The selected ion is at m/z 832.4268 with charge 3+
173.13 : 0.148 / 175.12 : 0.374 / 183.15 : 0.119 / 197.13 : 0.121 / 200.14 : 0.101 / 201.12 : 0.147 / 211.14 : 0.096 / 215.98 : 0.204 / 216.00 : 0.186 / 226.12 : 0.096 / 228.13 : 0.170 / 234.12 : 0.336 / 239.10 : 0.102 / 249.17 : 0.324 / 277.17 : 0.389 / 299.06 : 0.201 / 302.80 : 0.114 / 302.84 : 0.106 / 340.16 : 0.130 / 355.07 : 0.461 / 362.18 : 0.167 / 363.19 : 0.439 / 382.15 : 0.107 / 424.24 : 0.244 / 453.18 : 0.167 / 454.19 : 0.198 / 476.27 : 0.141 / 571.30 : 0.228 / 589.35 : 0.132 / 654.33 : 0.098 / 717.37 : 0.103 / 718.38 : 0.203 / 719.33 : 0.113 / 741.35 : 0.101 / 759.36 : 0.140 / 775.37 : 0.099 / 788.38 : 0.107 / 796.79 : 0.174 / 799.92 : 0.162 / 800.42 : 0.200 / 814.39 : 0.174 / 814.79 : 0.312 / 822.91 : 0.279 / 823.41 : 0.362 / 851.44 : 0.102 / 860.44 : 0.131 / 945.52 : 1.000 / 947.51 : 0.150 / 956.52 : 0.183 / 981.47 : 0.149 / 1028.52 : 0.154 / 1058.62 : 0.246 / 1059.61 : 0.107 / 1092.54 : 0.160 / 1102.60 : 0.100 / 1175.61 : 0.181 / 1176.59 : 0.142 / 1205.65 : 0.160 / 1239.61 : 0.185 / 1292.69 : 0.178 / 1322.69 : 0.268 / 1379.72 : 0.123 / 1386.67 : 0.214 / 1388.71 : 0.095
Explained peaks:
ion	m/z
y3 +SEK	363.19
y4 +I	476.27
y5 +L	589.35
y6 +E	718.38
y8 +NI	945.52
y9 +L	1058.62
y10 +F	1205.65
y11 +S	1292.69
y12 +S	1379.72
y15-NH3²⁺	822.91
y16-NH3²⁺	851.44
b8-H2O	759.36
internal GPGQ	340.16
y15-NH3²⁺ 13C	823.41
Best hit: GTTSGPLYGPGQSSFLNIELISEK, probability 0.90
Modified residues: none; Elemental formula: C111H175N27O38; Monoisotopic mass: 2494.2591 Da; Backbone bonds with an ion: 9 of 23; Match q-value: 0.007; Species: Mus musculus; Neutral mass: 2494.259 Da; Residues the ladder does not order: G1-Q12, N17-I18, S22-K24

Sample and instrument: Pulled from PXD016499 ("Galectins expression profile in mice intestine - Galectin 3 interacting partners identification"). The material is from Mus musculus. Sample conditions: strain: C57BL/6; material: jejunum enterocytes. Cleaved with trypsin. Fragmentation mode: HCD.